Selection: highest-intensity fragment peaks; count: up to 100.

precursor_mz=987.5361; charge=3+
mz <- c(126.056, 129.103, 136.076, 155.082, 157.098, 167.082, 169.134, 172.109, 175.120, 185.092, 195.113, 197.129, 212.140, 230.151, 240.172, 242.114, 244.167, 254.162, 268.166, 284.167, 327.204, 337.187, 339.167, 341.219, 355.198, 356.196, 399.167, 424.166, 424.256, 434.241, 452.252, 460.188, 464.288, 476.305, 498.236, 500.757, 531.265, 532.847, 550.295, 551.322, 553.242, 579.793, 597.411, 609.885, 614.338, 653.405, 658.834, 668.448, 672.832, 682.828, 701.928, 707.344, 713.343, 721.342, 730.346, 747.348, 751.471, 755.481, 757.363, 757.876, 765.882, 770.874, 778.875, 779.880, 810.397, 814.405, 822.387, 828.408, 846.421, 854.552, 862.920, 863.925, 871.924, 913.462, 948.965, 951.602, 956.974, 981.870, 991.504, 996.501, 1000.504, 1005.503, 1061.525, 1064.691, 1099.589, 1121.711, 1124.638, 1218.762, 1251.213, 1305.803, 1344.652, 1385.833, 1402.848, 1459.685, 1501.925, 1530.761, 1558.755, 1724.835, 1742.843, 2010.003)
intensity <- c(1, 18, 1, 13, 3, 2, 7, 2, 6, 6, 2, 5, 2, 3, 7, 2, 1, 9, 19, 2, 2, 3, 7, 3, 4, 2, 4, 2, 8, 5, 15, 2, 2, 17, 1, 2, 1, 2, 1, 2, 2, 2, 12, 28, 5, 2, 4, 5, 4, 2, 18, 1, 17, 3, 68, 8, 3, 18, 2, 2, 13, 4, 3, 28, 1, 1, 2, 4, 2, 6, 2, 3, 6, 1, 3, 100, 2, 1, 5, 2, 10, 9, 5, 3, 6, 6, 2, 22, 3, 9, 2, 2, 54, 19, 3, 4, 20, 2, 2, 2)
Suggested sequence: C[Pyro-carbamidomethyl]STKPRPPPGPWDVPSPGLPVSAPILVR
Posterior probability: 70%
Other contenders: none close
Observed mass: 2959.586 Da
Peaks accounted for: 155.082 is int. PG, 157.098 is int. PS-CO, 167.082 is int. PS-H2O, 169.134 is int. VP-CO, 175.120 is y1, 185.092 is int. PS, 195.113 is int. PP, 197.129 is int. VP, 212.140 is int. TK-H2O, 230.151 is int. TK, 242.114 is int. SPG, 254.162 is int. PR, 268.166 is int. PGL, 327.204 is int. TKP, 339.167 is int. PSPG, 355.198 is int. SPGL, 399.167 is int. PWD, 452.252 is int. PSPGL, 460.188 is b4, 464.288 is int. PGLPV, 476.305 is y9 2+, 498.236 is int. PWDV, 531.265 is b10 2+, 532.847 is y10 2+, 551.322 is int. PGLPVS, 553.242 is int. PGPWD, 579.793 is b11 2+, 597.411 is y5, 609.885 is y12 2+, 653.405 is y13 2+, 668.448 is y6, 672.832 is b12 2+, 701.928 is y14 2+, 713.343 is b6, 721.342 is b13-H2O 2+, 730.346 is b13 2+, 755.481 is y7, 770.874 is b14-H2O 2+, 779.880 is b14 2+, 810.397 is b7, 828.408 is b15 2+, 854.552 is y8, 862.920 is b16-H2O 2+, 871.924 is b16 2+, 948.965 is b18 2+, 951.602 is y9, 981.870 is p-NH3 3+, 996.501 is b19-H2O 2+, 1005.503 is b19 2+, 1061.525 is b10, 1064.691 is y10, 1121.711 is y11, 1124.638 is y22 2+, 1218.762 is y12, 1251.213 is y24 2+, 1305.803 is y13, 1344.652 is b12, 1385.833 is y14-NH3, 1402.848 is y14, 1459.685 is b13, 1501.925 is y15, 1530.761 is a14, 1558.755 is b14, 1724.835 is b16-H2O, 1742.843 is b16, 2010.003 is b19

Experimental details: Sampled organism(s): Homo sapiens. The sample was digested using trypsin. Instrument used: Q Exactive. Fragmentation used: HCD.